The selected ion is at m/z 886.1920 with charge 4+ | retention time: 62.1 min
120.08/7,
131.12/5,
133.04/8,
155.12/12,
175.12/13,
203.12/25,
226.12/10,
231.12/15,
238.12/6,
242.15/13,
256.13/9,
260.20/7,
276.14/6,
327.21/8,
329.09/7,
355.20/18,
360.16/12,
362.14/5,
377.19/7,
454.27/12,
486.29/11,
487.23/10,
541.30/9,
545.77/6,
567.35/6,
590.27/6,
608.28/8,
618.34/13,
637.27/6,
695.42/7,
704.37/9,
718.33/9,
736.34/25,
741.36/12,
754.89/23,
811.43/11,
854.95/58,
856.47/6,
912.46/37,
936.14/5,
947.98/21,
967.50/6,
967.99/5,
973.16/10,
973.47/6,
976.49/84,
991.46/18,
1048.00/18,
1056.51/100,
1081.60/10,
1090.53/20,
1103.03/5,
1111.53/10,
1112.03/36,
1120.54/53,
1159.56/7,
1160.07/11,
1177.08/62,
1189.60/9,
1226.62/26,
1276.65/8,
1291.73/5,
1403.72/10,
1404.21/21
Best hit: VMETFQPSAVVLQC[Carbamidomethyl]GADSLTGDRLGC[Carbamidomethyl]FNLTVR
How sure: strong, 90%
Lower-ranked matches: -
Theoretical neutral mass: 3540.7163 Da
Error: +6.4 ppm
Fragment annotation:
- y_19++, 1056.51
- y_18++, 976.49
- y_21++, 1177.08
- y_15++, 854.95
- y_20++, 1120.54
- y_16++, 912.46
- y_20-NH3++, 1112.03
- y_22++, 1226.62
- a_2, 203.12
- b_6, 736.34
- y_13++, 754.89
- y_26++ 13C, 1404.21
- y_17++, 947.98
- b_10, 1090.53
- b_9, 991.46
- y_19-NH3++, 1048.00
- PSAV internal, 355.20
- b_2, 231.12
- y_1, 175.12
- y_10++, 618.34
- LQ internal, 242.15
- b_3, 360.16
- PSAVV internal, 454.27
- y_14++, 811.43
- QP internal, 226.12
- y_26++, 1403.72
- y_20-H2O++, 1111.53
- b_11, 1189.60
- PSA internal, 256.13
- b_6-H2O, 718.33
- y_12++, 704.37
- b_5, 608.28
- Imm-C(cam), 133.04
- TFQ internal, 377.19
- Imm-F, 120.08
- PSAVVL internal, 567.35
- FQ internal, 276.14
- y_18-H2O++, 967.50
- PSA-H2O internal, 238.12
- b_5-H2O, 590.27
- MET internal, 362.14
- y_18-NH3++, 967.99
- y_26+++, 936.14

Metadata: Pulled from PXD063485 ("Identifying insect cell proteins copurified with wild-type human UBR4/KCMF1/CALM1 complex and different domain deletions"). The sample under study is from Trichoplusia ni. Sample details: strain: High Five cells; material: purified recombinant human UBR4/KCMF1/CALM1 complex with copurified insect proteins; extract: HisTrap affinity and size-exclusion purification. The protease here was trypsin. Instrument: Orbitrap Exploris 480; fragmentation: HCD.